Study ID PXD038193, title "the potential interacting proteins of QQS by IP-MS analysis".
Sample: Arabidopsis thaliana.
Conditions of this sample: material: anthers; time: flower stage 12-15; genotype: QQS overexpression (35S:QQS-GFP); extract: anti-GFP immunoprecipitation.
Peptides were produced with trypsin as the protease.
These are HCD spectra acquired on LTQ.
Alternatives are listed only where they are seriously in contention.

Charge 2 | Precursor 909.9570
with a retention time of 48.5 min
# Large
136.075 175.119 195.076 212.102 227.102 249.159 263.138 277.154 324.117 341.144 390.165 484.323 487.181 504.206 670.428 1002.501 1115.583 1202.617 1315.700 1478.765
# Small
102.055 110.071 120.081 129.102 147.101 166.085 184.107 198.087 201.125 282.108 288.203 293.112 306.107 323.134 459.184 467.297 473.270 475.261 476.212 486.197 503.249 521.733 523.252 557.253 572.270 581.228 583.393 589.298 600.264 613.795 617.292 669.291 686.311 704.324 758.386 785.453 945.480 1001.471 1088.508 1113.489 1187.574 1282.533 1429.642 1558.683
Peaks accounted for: immonium E (102.055), immonium Y (136.075), y1+ (175.119), a2+ (184.107), b2-NH3+ (195.076), internal IS (201.125), b2+ (212.102), internal PE (227.102), internal YI-CO (249.159), internal YI (277.154), y2+ (288.203), internal EY (293.112), b3-H2O+ (323.134), b3-NH3+ (324.117), b3+ (341.144), internal PEY (390.165), y4-NH3+ (467.297), a4+ (476.212), y4+ (484.323), b4-H2O+ (486.197), b4-NH3+ (487.181), internal PEYI (503.249), b4+ (504.206), y5+ (583.393), a5+ (589.298), b5-NH3+ (600.264), b5+ (617.292), y6+ (670.428), b6-H2O+ (686.311), b6+ (704.324), y7+ (785.453), y8+ (945.480), y9+ (1002.501), y10+ (1115.583), y11+ (1202.617), y12+ (1315.700), y13+ (1478.765)
Call: NPEYISLGC[Carbamidomethyl]DSVPVLR [0.99]
PTMs: carbamidomethylation on C9
Monoisotopic mass: 1817.8982 Da
Mass error: +0.7 ppm
Explained intensity: 74%
Backbone bonds with an ion: 13 of 15
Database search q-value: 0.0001
Precursor neutral mass: 1817.899 Da